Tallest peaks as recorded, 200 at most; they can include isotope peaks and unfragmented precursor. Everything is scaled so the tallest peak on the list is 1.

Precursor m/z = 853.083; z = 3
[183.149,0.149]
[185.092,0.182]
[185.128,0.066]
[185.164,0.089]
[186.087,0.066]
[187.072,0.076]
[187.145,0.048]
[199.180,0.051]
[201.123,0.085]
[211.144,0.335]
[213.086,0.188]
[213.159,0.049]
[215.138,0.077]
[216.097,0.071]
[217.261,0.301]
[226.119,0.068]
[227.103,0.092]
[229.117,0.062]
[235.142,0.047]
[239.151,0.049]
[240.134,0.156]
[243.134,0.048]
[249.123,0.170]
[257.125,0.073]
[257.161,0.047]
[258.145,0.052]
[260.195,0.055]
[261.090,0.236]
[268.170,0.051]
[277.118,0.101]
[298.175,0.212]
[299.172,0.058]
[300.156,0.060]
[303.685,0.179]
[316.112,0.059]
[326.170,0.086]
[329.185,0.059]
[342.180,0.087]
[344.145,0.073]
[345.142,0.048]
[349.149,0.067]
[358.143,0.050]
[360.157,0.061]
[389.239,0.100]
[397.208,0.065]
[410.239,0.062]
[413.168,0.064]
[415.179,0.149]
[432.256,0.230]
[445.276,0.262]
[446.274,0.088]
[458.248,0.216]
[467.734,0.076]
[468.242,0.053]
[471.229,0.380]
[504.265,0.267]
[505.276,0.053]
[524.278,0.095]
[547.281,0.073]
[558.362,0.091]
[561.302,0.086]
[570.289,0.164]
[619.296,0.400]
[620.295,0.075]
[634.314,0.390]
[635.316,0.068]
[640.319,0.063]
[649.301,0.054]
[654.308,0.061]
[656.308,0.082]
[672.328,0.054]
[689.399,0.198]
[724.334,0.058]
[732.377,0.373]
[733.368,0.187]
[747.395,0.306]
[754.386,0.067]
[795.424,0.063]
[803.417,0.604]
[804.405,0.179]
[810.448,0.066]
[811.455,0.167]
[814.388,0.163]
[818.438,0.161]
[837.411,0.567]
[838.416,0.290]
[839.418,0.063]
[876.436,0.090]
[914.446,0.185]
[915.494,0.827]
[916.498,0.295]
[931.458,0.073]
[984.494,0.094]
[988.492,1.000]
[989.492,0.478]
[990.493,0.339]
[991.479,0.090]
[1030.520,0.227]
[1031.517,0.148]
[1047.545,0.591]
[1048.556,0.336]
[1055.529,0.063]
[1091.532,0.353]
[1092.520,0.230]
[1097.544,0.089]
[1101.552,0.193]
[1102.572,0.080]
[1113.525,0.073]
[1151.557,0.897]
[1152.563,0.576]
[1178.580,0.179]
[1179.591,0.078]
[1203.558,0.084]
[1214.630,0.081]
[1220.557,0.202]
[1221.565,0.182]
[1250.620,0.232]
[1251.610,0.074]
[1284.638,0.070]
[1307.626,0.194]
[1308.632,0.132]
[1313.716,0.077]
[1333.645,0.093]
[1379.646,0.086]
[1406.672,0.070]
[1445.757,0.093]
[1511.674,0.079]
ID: FEDKFGLPLMEVYGQAIDDLEK (probable, 90%)
Molecular formula: C117H177N25O37S
Calculated mass: 2556.2458 Da
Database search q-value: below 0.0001
From protein: Heme chaperone HemW (IGS65_001555, A0AAX1K3C8)
Organism: Streptococcus mutans
Neutral mass: 2556.227 Da
Identified fragments: 389.239 y3, 504.265 y4, 619.296 y5, 732.377 y6, 803.417 y7, 931.458 y8, 988.492 y9, 1151.557 y10, 1250.620 y11, 1379.646 y12, 277.118 b2, 724.334 b6, 837.411 b7, 467.734 b8^2+, 1047.545 b9, 524.278 b9^2+, 1178.580 b10, 1307.626 b11, 654.308 b11^2+, 258.145 y2-H2O, 914.446 y8-NH3, 649.301 b5-H2O, 1030.520 b9-NH3, 249.123 a2, 257.125 internal GQA, 300.156 internal AID, 344.145 internal IDD, 349.149 internal YGQ, 360.157 internal MEV, 415.179 internal AIDD, 446.274 internal KFGL, 471.229 internal PLME, 620.295 y5 isotope, 838.416 b7 isotope, 839.418 b7 2nd isotope, 989.492 y9 isotope, 990.493 y9 2nd isotope, 1031.517 b9-NH3 isotope, 1048.556 b9 isotope, 1152.563 y10 isotope, 1179.591 b10 isotope, 1308.632 b11 isotope
Likely also present: QKAVDTLGEEAAAVFDAHLMVLADPEMIGQIK, charge 4, m/z 853.44; its peaks: 257.161 b2, 260.195 y2, 445.276 y4, 558.362 y5, 689.399 y6, 818.438 y7, 915.494 y8, 1101.552 y10, 1284.638 b13, 1313.716 y12

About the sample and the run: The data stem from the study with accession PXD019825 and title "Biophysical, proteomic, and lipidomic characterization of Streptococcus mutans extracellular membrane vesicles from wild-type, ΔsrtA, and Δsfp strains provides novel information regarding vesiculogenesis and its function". The sample was sourced from Streptococcus mutans serotype C. Protease: trypsin. These spectra were measured on Q Exactive HF.